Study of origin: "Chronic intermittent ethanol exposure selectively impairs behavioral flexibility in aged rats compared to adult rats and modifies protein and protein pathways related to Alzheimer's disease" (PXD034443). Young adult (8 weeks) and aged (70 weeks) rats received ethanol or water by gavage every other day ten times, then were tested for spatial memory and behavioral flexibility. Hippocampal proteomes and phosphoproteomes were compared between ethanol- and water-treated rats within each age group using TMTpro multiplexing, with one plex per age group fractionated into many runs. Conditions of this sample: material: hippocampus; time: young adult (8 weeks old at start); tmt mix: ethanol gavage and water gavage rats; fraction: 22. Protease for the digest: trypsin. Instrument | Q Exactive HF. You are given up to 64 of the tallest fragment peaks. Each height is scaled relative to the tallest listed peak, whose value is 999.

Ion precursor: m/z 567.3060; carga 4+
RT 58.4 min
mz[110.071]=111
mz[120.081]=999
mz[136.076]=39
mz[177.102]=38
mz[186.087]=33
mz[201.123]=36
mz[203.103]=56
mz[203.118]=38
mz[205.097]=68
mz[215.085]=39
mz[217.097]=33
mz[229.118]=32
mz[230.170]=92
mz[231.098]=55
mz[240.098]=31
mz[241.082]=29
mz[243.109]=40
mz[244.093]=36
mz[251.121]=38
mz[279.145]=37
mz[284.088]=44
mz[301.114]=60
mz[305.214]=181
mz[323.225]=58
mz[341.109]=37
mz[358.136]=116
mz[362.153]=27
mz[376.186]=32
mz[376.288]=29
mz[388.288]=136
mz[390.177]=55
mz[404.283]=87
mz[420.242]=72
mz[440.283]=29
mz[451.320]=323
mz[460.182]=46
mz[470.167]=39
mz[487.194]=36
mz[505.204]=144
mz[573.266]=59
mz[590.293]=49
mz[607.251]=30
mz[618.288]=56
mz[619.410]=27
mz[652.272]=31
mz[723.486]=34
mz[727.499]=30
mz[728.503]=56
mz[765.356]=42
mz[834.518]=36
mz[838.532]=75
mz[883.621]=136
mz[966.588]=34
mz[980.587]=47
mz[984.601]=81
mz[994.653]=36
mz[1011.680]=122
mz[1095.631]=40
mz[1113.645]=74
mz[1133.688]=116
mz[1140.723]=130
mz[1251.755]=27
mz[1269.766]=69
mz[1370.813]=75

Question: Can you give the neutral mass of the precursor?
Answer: The calculation (m/z − 1.00728) × 4 returns 2265.195 Da.

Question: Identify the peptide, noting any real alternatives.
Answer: FGGQDIFMTEEQK[TMTpro]K[TMTpro] (secure)

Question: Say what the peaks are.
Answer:
120.081,imm(F)
451.320,y1
305.214,whole tag
505.204,b5
883.621,y2
1140.723,y4
1011.680,y3
358.136,int(GGQD)
1370.813,y6
1269.766,y5
205.097,b2
301.114,int(GQD)
618.288,b6
203.103,int(TE-CO)
390.177,b4
231.098,int(TE)
590.293,a6
765.356,b7
243.109,int(GGQ)
177.102,a2
994.653,y3-NH3
201.123,int(DI-CO)
244.093,int(QD)
487.194,b5-H2O
186.087,int(GQ)
376.186,int(DIF)
229.118,int(DI)
1251.755,y5-H2O

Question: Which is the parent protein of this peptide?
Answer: Sodium channel protein type 3 subunit alpha (Scn3a, P08104), residues 1429 to 1442; it is shared, with other genes numbering 4.

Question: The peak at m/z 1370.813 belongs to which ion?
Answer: mz=1370.813; ion=y6; description=the last 6 residues (TEEQKK), charge 1+

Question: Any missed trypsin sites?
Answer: After K13; 1 in total.